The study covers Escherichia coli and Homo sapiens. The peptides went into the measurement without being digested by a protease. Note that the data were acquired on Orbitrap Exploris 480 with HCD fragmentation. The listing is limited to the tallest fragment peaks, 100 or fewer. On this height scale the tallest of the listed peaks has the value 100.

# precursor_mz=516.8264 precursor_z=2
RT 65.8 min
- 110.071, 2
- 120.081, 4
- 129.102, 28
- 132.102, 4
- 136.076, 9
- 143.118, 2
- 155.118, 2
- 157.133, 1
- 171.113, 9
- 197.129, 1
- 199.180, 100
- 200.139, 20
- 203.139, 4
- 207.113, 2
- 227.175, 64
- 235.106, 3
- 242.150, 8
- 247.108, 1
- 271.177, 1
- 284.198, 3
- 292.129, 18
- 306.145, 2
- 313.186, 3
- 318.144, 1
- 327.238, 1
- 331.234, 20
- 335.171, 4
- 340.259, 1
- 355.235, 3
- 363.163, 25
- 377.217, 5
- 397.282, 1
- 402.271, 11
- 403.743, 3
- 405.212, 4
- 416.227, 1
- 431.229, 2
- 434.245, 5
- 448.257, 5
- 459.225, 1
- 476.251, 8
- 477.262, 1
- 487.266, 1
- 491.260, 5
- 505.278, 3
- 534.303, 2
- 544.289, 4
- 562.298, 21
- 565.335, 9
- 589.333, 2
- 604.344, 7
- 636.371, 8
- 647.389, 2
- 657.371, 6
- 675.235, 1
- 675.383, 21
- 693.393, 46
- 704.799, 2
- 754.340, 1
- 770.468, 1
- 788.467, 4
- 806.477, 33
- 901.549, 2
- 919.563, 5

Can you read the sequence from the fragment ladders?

With a charge of 2+, the precursor at m/z 516.8264 amounts to 1031.638 Da as a neutral molecule.

y series | from C-terminus | start H2O + H+ (19.018):
y1 132.102: +113.084 = L/I
y2 203.139: +71.037 = A
y3 331.234: +128.095 = K
y4 402.271: +71.037 = A
y5 565.335: +163.064 = Y
y6 636.371: +71.036 = A
y7 693.393: +57.022 = G
y8 806.477: +113.084 = L/I
y9 919.563: +113.086 = L/I
MH+ - last y ion: 113.08 = L/I

The b series goes from the N-terminus, and its starting value is a proton (1.007):
b2 227.175: +226.168 = perhaps L/I + L/I
b3 340.259: +113.084 = L/I
b4 397.282: +57.023 = G
b? 901.549: +504.267 = an unresolved gap
What is left from the last b ion to MH+ less water: 113.09 = L/I

Match: LLIGAYAKAL, calculated mass 1031.638 Da. These steps cannot tell L from I.

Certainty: confident, 99%
Fragment annotation:
* 132.102 = y1
* 136.076 = Y immonium
* 143.118 = internal IG-CO
* 171.113 = internal IG
* 199.180 = a2
* 200.139 = internal AK
* 203.139 = y2
* 207.113 = internal AY-CO
* 227.175 = b2
* 235.106 = internal AY
* 242.150 = internal IGA
* 271.177 = internal AKA
* 284.198 = internal LIG
* 292.129 = internal GAY
* 306.145 = internal AYA
* 331.234 = y3
* 340.259 = b3
* 355.235 = internal LIGA
* 397.282 = b4
* 402.271 = y4
* 403.743 = y8²⁺
* 405.212 = internal IGAY
* 565.335 = y5
* 636.371 = y6
* 693.393 = y7
* 806.477 = y8
* 901.549 = b9
* 919.563 = y9